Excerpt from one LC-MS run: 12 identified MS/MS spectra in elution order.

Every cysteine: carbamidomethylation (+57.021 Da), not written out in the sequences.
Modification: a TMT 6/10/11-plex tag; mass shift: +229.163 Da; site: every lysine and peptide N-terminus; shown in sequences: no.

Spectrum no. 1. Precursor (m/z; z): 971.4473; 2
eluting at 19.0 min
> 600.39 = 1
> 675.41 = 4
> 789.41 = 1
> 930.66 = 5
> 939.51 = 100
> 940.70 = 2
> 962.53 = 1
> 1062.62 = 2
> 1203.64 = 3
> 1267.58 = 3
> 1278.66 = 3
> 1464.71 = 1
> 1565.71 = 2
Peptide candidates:
  M[+15.9949]TGESECLNPSTQSR, 0.90
Peak identities: 675.41 (y6), 789.41 (y7), 1267.58 (b9), 1278.66 (y11), 1464.71 (y13), 1565.71 (y14)

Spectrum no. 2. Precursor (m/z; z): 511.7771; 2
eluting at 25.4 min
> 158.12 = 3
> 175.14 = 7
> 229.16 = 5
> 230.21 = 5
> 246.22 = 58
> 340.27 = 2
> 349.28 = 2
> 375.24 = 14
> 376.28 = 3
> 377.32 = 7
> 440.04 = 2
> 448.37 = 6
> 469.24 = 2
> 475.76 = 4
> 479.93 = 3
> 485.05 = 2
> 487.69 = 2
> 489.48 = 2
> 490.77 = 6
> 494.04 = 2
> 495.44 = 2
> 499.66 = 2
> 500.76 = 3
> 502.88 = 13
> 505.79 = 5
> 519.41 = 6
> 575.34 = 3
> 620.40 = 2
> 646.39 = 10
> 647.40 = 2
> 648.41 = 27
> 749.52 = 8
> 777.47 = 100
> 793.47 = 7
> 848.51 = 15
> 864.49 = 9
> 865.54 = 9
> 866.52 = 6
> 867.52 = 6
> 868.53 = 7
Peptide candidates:
  FAAEEAR, 0.99
Peak identities: 158.12 (y1-17), 175.14 (y1), 229.16 (y2-17), 246.22 (y2), 349.28 (a1), 375.24 (y3), 376.28 (y3 isotope), 377.32 (b1), 448.37 (b2), 502.88 (parent-18^2), 519.41 (b3), 575.34 (y5), 620.40 (a4), 646.39 (y6), 647.40 (y6 isotope), 648.41 (b4), 749.52 (a5), 777.47 (b5), 848.51 (b6)

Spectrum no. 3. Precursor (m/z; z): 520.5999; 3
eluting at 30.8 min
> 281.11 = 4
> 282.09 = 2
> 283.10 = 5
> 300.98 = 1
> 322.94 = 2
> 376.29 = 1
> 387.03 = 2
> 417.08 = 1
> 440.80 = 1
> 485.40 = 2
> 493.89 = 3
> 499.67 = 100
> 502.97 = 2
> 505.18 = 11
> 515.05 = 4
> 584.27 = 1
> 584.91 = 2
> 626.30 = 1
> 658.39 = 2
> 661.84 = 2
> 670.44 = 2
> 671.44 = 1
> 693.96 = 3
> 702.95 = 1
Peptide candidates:
  REEM[+15.9949]VNYFAR, 0.90
Peak identities: 493.89 (b6-18^2), 502.97 (b6^2)

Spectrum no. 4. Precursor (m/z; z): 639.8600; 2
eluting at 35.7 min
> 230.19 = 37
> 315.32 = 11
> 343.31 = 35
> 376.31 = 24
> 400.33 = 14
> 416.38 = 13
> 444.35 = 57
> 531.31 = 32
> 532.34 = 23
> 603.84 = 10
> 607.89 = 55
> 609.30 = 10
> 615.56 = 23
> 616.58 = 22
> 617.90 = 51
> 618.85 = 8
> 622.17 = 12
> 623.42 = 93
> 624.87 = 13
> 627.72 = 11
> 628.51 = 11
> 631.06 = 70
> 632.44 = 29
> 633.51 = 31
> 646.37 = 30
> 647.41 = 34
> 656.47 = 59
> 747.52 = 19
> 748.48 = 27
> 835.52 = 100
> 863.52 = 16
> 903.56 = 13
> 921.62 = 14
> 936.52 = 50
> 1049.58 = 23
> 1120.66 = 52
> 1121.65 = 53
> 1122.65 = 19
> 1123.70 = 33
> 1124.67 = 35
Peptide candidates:
  LTPDCSK, 0.90
Peak identities: 315.32 (a1), 343.31 (b1), 376.31 (y1), 416.38 (a2), 444.35 (b2), 623.42 (y3), 631.06 (parent-18^2), 656.47 (b4), 835.52 (y5), 903.56 (b6), 936.52 (y6)

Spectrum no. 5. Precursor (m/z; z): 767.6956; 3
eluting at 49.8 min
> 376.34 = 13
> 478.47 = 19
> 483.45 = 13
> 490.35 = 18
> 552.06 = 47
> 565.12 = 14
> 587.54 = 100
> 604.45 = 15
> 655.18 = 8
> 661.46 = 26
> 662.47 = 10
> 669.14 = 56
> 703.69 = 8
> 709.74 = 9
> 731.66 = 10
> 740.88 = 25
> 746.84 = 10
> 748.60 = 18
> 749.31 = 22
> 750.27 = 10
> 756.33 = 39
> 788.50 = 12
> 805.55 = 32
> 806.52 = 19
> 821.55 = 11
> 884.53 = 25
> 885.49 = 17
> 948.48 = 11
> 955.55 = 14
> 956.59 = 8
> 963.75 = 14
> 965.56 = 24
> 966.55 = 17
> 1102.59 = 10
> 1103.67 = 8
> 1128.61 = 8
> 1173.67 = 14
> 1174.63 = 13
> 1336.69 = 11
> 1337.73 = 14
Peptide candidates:
  SGM[+15.9949]YTVAM[+15.9949]AYCGSGNNK, 0.99
Peak identities: 376.34 (y1), 478.47 (b7^2), 483.45 (y7^2), 490.35 (y2), 552.06 (b8^2), 565.12 (y8^2), 587.54 (b9^2), 604.45 (y3), 661.46 (y4), 662.47 (y4 isotope), 669.14 (b10^2), 709.74 (y11^2), 748.60 (y5), 749.31 (b11^2), 788.50 (y6-17), 805.55 (y6), 806.52 (y6 isotope), 884.53 (b6), 885.49 (b6 isotope), 948.48 (y7-17), 955.55 (b7), 956.59 (b7 isotope), 963.75 (b16^2), 965.56 (y7), 966.55 (y7 isotope), 1102.59 (b8), 1103.67 (b8 isotope), 1128.61 (y8), 1173.67 (b9), 1174.63 (b9 isotope), 1336.69 (b10)

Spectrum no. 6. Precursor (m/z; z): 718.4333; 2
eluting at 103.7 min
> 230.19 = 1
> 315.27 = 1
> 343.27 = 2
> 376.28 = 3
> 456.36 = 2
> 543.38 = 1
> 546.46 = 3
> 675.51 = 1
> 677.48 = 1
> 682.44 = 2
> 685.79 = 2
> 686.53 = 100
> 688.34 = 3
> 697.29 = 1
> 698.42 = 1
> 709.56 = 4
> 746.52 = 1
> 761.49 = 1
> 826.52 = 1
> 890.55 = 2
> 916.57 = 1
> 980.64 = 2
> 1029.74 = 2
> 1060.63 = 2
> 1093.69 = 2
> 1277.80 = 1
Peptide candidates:
  ILSM[+15.9949]AEGIK, 0.90
Peak identities: 315.27 (a1), 343.27 (b1), 376.28 (y1), 456.36 (b2), 543.38 (b3), 546.46 (y3), 709.56 (parent-18^2), 761.49 (b5), 890.55 (b6), 980.64 (y7), 1060.63 (b8), 1093.69 (y8)

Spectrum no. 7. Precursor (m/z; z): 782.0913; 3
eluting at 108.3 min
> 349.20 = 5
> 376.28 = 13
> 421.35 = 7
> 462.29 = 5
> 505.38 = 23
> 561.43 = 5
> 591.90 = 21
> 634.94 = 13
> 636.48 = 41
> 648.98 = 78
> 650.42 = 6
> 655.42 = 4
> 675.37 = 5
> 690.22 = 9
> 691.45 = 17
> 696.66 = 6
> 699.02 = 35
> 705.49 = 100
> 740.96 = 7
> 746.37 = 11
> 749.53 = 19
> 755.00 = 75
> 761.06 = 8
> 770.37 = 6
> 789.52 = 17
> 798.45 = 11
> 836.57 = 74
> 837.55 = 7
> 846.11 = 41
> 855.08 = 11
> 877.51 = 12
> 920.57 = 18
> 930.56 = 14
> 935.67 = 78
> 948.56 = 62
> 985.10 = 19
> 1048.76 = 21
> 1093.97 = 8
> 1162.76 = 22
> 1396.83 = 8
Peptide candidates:
  ESTQTTAPHNIVSLMEK, 0.99
Peak identities: 376.28 (y1), 505.38 (y2), 591.90 (b9^2), 636.48 (y3), 648.98 (b10^2), 650.42 (y9^2), 675.37 (b4), 690.22 (y10-18^2), 696.66 (b11-18^2), 699.02 (y10^2), 705.49 (b11^2), 749.53 (y4), 755.00 (b12^2), 789.52 (b13-18^2), 798.45 (b13^2), 836.57 (y5), 837.55 (y5 isotope), 846.11 (b14-18^2), 855.08 (b14^2), 877.51 (b6), 920.57 (b15^2 or a7), 930.56 (b7-18), 935.67 (y6), 948.56 (b7), 1048.76 (y7), 1162.76 (y8), 1396.83 (y10)

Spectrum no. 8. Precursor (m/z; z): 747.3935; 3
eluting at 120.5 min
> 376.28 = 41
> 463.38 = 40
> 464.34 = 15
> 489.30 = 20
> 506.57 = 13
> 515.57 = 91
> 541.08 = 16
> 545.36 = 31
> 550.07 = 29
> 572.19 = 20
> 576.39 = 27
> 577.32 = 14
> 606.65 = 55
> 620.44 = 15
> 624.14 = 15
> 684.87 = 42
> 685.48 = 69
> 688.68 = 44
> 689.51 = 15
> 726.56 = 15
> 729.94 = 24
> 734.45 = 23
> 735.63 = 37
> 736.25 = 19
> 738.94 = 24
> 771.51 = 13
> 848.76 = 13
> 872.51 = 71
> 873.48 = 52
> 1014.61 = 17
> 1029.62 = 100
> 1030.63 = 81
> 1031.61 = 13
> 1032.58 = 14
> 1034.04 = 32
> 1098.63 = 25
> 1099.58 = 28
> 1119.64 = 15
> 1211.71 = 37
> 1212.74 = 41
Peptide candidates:
  SEVPETPEIPNELSSNIR, 0.90
Peak identities: 489.30 (y4), 506.57 (y9-18^2), 515.57 (y9^2), 545.36 (b3), 550.07 (b8^2), 572.19 (y10^2), 576.39 (y5), 606.65 (b9^2), 684.87 (y12^2), 689.51 (y6), 726.56 (y13-18^2), 735.63 (y13^2), 771.51 (b5), 848.76 (y15^2), 872.51 (b6), 1029.62 (y9), 1030.63 (y9 isotope), 1098.63 (b8), 1211.71 (b9)

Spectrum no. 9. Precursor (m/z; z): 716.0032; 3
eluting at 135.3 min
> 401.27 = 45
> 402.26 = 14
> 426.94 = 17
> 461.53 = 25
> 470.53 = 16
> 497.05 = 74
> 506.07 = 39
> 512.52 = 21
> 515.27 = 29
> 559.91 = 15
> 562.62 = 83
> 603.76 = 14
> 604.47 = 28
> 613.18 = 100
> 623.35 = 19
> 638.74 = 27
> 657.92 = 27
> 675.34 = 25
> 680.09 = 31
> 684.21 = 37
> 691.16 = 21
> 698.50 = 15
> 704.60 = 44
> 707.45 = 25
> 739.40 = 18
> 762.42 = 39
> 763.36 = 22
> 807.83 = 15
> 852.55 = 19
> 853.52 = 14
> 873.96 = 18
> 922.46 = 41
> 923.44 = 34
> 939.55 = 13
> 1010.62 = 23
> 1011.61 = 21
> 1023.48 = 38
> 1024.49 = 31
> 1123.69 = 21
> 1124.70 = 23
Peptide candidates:
  TTCFLSALTCSCNPER, 0.99
Peak identities: 401.27 (y3), 402.26 (y3 isotope), 426.94 (b5^2), 512.52 (y8^2), 515.27 (y4), 559.91 (y9-18^2), 562.62 (b8^2), 604.47 (y10^2), 613.18 (b9^2), 675.34 (y5), 704.60 (y12^2), 739.40 (b4), 762.42 (y6), 763.36 (y6 isotope), 852.55 (b5), 853.52 (b5 isotope), 922.46 (y7), 939.55 (b6), 1010.62 (b7), 1023.48 (y8), 1024.49 (y8 isotope), 1123.69 (b8)

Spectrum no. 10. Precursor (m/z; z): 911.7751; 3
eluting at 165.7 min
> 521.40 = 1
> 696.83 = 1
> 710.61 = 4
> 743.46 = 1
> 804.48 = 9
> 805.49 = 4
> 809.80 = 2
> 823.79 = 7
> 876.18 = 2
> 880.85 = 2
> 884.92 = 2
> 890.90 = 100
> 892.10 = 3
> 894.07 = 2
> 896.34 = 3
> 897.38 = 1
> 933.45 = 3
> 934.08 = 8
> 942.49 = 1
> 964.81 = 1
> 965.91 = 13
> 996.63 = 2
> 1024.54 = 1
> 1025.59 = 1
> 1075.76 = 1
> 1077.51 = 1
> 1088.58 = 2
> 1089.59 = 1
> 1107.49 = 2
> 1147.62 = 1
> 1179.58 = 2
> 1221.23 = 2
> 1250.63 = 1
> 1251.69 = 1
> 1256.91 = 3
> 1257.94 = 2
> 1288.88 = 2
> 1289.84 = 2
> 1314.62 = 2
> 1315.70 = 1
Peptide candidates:
  FGSPADSWWRPEPTM[+15.9949]PPTSWR, 0.90
Peak identities: 710.61 (b10^2), 804.48 (b6), 805.49 (b6 isotope), 823.79 (b12^2), 890.90 (y7), 892.10 (y7 isotope), 965.91 (y15^2)

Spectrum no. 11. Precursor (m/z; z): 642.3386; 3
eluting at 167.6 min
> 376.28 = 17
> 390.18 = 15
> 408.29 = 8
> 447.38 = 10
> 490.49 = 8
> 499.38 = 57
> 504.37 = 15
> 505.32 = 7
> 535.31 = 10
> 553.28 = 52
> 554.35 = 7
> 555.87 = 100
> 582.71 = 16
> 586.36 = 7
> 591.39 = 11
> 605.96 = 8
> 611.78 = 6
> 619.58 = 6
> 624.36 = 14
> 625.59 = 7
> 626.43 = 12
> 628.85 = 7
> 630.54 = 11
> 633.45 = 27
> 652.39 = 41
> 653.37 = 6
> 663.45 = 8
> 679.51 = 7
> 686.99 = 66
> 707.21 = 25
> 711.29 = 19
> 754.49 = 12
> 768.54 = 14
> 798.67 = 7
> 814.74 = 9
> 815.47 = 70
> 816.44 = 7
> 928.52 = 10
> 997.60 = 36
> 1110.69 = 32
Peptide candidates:
  TFLYNELYVYNTR, 0.99
Peak identities: 390.18 (y3), 408.29 (y6^2), 490.49 (b6-18^2), 499.38 (b6^2), 535.31 (y4-18), 553.28 (y4), 554.35 (y4 isotope), 555.87 (b7^2), 586.36 (y9^2), 591.39 (b3), 652.39 (y5), 653.37 (y5 isotope), 686.99 (b9^2), 754.49 (b4), 768.54 (b10^2), 815.47 (y6), 928.52 (y7), 997.60 (b6), 1110.69 (b7)

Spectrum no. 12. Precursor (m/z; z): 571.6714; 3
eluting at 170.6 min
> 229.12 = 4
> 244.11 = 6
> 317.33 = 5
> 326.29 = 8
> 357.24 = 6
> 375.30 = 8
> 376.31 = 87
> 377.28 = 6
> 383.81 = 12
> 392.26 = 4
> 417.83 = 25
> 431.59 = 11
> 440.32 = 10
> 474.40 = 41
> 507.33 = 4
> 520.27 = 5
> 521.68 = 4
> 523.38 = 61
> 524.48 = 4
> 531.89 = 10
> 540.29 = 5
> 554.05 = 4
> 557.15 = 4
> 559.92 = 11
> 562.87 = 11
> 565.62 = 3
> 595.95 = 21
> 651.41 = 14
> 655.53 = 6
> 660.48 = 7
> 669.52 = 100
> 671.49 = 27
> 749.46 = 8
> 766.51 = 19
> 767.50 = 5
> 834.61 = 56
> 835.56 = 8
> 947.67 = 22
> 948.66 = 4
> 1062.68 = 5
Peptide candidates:
  LQSLYIDQFK, 0.99
Peak identities: 326.29 (y3^2), 376.31 (y1), 377.28 (y1 isotope), 383.81 (y4^2), 417.83 (b5^2), 431.59 (y5-18^2), 440.32 (y5^2), 474.40 (b6^2), 523.38 (y2), 524.48 (y2 isotope), 531.89 (b7^2), 540.29 (b3-18), 595.95 (b8^2), 651.41 (y3), 660.48 (b9-18^2), 669.52 (b9^2), 671.49 (b4), 749.46 (y4-17), 766.51 (y4), 767.50 (y4 isotope), 834.61 (b5), 835.56 (b5 isotope), 947.67 (b6), 948.66 (b6 isotope), 1062.68 (b7)

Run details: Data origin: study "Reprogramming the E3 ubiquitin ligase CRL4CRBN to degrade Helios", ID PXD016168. The material is from Homo sapiens. Recorded for this sample: run type: fraction series; strain: Jurkat; material: cells; health: T-cell acute lymphoblastic leukemia cell line; time: 4 hours; tmt channels: vehicle (DMSO) x3, ALV1 1 µM, ALV2 1 µM; fraction: 12. The proteins had been digested by trypsin. Mass spectrometer Orbitrap Fusion Lumos, fragmentation CID. The fragment scans are low resolution (about ±0.5 m/z).